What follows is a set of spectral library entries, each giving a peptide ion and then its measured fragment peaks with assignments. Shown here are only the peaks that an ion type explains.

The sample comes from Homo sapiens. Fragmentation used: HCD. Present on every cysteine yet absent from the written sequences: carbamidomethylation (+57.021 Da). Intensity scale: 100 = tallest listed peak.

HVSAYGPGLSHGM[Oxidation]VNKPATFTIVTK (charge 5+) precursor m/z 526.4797
- mz=209.140 int=14 = a2
- mz=237.135 int=28 = b2
- mz=248.160 int=16 = y2
- mz=279.637 int=6 = b5²⁺
- mz=324.167 int=8 = b3
- mz=347.229 int=6 = y3
- mz=377.194 int=22 = b4-H2O
- mz=395.204 int=100 = b4
- mz=489.289 int=18 = y9²⁺
- mz=530.272 int=11 = a5
- mz=558.267 int=25 = b5
- mz=561.367 int=10 = y5
- mz=582.976 int=6 = y16³⁺
- mz=587.294 int=8 = a6
- mz=615.288 int=42 = b6
- mz=639.680 int=40 = y18³⁺
- mz=672.031 int=33 = y19³⁺
- mz=691.036 int=20 = y20³⁺
- mz=761.915 int=7 = y14²⁺
- mz=830.448 int=6 = y15²⁺
- mz=873.963 int=7 = y16²⁺
- mz=880.516 int=7 = y8
- mz=977.568 int=38 = y9
P(correct): 0.99

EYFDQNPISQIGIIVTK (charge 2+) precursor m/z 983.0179
- mz=136.075 int=8 = immonium Y
- mz=147.112 int=12 = y1
- mz=243.108 int=4 = int. QN
- mz=244.093 int=17 = int. DQ
- mz=248.159 int=33 = y2
- mz=263.102 int=20 = int. FD
- mz=265.117 int=27 = a2
- mz=284.196 int=6 = int. IGI
- mz=293.112 int=20 = b2
- mz=347.228 int=33 = y3
- mz=358.132 int=6 = int. DQN
- mz=391.158 int=15 = int. FDQ
- mz=422.173 int=11 = b3-H2O
- mz=426.233 int=5 = int. PISQ
- mz=460.309 int=41 = y4
- mz=505.201 int=7 = int. FDQN
- mz=537.194 int=6 = b4-H2O
- mz=555.214 int=4 = b4
- mz=584.868 int=5 = y11²⁺
- mz=630.414 int=38 = y6
- mz=743.498 int=17 = y7
- mz=779.290 int=13 = b6-H2O
- mz=780.287 int=14 = b6-NH3
- mz=797.307 int=5 = b6
- mz=871.555 int=11 = y8
- mz=958.594 int=31 = y9
- mz=1168.731 int=100 = y11
- mz=1282.773 int=25 = y12
P(correct): 0.99

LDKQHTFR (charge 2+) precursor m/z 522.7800
- mz=74.061 int=11 = immonium T
- mz=84.045 int=26 = immonium Q-NH3
- mz=84.081 int=42 = immonium K-NH3
- mz=86.097 int=100 = immonium L/I
- mz=101.071 int=25 = immonium Q
- mz=110.072 int=29 = immonium H
- mz=112.087 int=19 = immonium R-NH3
- mz=175.119 int=68 = y1
- mz=201.124 int=28 = a2
- mz=229.117 int=12 = b2
- mz=244.129 int=13 = int. DK
- mz=408.727 int=82 = y6²⁺
- mz=423.234 int=25 = y3
- mz=457.233 int=10 = y7-H2O²⁺
- mz=466.242 int=53 = y7²⁺
- mz=485.272 int=19 = b4
- mz=513.780 int=38 = precursor-H2O²⁺
- mz=514.273 int=52 = precursor-NH3²⁺
- mz=560.295 int=69 = y4
- mz=622.330 int=11 = b5
- mz=671.325 int=8 = y5-NH3
- mz=688.353 int=56 = y5
- mz=931.477 int=10 = y7
P(correct): 0.90